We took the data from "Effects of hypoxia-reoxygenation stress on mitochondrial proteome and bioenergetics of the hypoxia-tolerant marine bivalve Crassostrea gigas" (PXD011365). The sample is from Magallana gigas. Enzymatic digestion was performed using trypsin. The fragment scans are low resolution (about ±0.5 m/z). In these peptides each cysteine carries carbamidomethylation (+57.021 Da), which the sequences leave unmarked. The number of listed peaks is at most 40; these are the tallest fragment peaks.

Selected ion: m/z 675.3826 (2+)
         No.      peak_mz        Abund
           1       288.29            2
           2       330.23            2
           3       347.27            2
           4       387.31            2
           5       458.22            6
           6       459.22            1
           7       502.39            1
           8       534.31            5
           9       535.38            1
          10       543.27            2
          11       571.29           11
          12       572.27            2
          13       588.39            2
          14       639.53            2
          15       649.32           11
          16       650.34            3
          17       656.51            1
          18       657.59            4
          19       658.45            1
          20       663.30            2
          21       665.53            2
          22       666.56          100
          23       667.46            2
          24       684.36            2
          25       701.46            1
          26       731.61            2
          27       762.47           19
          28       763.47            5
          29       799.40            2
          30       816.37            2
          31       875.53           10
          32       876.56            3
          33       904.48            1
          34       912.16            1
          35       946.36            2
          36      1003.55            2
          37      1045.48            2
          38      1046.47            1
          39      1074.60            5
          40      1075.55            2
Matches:
* QFAQILDFVLR - firm, 99%
Modifications: none
Molecular formula: C64H100N16O16
Theoretical neutral mass: 1348.7503 Da
Mass error: +0.2 ppm
Explained intensity: 85%
Cleavages seen: 8 of 10
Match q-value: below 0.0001
Observed mass: 1348.751 Da
Interpreted peaks: 288.29 [y2], 387.31 [y3], 458.22 [b4-NH3], 459.22 [b4-NH3 iso1], 534.31 [y4], 535.38 [y4 iso1], 571.29 [b5-NH3], 572.27 [b5-NH3 iso1], 649.32 [y5], 650.34 [y5 iso1], 666.56 [p-H2O²⁺], 762.47 [y6], 763.47 [y6 iso1], 799.40 [b7-NH3], 875.53 [y7], 876.56 [y7 iso1], 1003.55 [y8], 1074.60 [y9], 1075.55 [y9 iso1]